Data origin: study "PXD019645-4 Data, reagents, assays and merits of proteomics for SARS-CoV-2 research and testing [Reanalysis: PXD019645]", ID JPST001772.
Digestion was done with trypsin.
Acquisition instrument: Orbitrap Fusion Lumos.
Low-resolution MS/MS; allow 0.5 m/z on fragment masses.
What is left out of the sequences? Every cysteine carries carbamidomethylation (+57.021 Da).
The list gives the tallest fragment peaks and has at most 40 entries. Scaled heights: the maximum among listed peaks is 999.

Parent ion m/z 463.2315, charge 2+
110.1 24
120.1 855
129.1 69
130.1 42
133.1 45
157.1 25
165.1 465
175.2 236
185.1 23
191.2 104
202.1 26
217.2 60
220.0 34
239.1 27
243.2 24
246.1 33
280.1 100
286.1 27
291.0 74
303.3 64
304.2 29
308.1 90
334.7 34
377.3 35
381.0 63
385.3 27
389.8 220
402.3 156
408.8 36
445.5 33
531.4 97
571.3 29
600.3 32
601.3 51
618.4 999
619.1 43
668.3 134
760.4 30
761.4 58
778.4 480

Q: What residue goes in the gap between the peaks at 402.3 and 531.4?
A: A residue mass of 129.0, that of glutamate (E), matches the observed gap of 129.1.

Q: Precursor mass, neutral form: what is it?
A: From (m/z − 1.00728) × 2 we get 924.448 Da.

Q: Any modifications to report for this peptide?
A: No, none to report.

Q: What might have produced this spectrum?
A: FCSEVKR - 0.99

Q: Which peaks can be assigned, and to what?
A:
  175.2 y1
  303.3 y2
  402.3 y3
  531.4 y4
  618.4 y5
  778.4 y6
  389.8 y6++
  308.1 b2
  157.1 y1-H2O
  385.3 y3-NH3
  601.3 y5-NH3
  760.4 y6-H2O
  761.4 y6-NH3
  377.3 b3-H2O
  280.1 a2

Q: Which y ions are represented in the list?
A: y1, y2, y3, y4, y5 and y6.

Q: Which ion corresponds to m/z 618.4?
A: mz=618.4; ion=y5; description=the last 5 residues (SEVKR), charge 1+

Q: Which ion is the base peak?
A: The identity of the m/z 618.4 peak is y5: the last 5 residues (SEVKR), charge 1+.

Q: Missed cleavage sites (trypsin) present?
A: Yes, 1: after K6.